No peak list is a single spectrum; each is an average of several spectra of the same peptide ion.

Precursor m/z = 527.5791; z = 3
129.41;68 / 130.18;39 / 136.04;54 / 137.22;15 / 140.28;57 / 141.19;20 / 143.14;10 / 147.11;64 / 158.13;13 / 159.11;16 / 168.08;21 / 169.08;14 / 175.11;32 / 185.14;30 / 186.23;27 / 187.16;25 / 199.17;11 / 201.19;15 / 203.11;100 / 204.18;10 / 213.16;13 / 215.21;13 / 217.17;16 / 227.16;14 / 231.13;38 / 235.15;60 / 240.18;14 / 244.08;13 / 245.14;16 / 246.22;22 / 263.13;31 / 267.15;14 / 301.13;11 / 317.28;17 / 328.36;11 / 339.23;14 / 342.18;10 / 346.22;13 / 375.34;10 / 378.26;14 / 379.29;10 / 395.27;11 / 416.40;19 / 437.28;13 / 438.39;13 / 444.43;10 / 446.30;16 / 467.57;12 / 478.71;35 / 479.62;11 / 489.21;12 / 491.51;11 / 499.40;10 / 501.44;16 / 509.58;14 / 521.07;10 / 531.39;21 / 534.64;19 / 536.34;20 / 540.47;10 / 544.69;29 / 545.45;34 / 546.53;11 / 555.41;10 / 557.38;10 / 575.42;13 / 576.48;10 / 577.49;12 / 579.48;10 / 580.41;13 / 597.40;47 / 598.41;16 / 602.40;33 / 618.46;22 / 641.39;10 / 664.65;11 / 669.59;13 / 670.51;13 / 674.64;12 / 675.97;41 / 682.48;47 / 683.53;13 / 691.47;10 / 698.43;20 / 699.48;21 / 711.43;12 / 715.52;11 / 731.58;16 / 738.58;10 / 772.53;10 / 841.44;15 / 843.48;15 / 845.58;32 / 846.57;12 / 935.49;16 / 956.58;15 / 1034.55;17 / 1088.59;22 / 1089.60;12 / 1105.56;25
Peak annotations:
y1+ +K: 147.11
y2+ +V: 246.22
y3+ +A: 317.28
y4+ +V: 416.40
y5+ +E: 545.45
y6+ +H: 682.48
y7+ +Y: 845.58
y9+ +DQ: 1088.59
y10++ +F: 618.46
y11++ +D: 675.97
b2+ +TE: 231.13
b3+ +D: 346.22
b2-H2O+: 213.16
a2+: 203.11
imm. Y: 136.04
y5+ 13C: 546.53
y6+ 13C: 683.53
y7+ 13C: 846.57
y9+ 13C: 1089.60
Assignment: TEDFDQYHEVAVK
Est. probability: 99%
Modified residues: none; Calculated monoisotopic mass: 1579.7155 Da; Intensity explained: 29%

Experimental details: Sample origin: Zea mays. Acquired with HCD fragmentation. MS2 resolution: low (0.5 m/z tolerance).